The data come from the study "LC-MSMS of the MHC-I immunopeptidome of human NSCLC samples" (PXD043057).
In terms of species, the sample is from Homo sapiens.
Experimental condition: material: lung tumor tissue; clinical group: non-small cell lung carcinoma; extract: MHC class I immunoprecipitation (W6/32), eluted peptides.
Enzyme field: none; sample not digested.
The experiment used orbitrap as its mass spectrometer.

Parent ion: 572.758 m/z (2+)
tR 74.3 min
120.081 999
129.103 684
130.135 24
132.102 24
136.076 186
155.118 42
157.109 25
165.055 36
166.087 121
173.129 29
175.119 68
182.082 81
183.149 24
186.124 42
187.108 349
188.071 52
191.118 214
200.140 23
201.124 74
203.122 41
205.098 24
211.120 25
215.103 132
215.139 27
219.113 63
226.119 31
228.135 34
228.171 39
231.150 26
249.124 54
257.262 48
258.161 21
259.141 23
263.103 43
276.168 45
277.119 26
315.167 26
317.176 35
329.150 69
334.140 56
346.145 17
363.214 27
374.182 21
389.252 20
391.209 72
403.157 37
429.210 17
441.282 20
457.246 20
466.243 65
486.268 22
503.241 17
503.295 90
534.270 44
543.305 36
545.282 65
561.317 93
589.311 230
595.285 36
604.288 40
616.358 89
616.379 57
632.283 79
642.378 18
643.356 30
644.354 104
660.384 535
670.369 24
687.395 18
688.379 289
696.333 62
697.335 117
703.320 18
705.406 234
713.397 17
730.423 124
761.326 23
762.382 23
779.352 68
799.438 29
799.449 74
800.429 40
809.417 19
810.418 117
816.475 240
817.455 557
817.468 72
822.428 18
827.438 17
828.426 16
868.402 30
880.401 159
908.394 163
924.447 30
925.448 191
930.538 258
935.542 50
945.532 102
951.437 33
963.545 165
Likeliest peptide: FETRMNEAF (confidence 0.95)
Modified residues: none
Matched intensity: 19%
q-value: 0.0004
From protein: Transcription intermediary factor 1-beta (TRIM28, Q13263)
Location: 792-800
Peak labels: 120.081 (imm. F) | 166.087 (y1) | 219.113 (y2-H2O) | 249.124 (a2) | 277.119 (b2) | 534.270 (b4) | 779.352 (b6) | 868.402 (y7) | 880.401 (a7) | 908.394 (b7)
Likely interfering peptide: DVISNINITR/2 at m/z 572.82, with 175.119 (y1) | 215.103 (b2) | 276.168 (y2) | 389.252 (y3) | 503.295 (y4) | 616.379 (y5) | 730.423 (y6) | 817.455 (y7) | 930.538 (y8)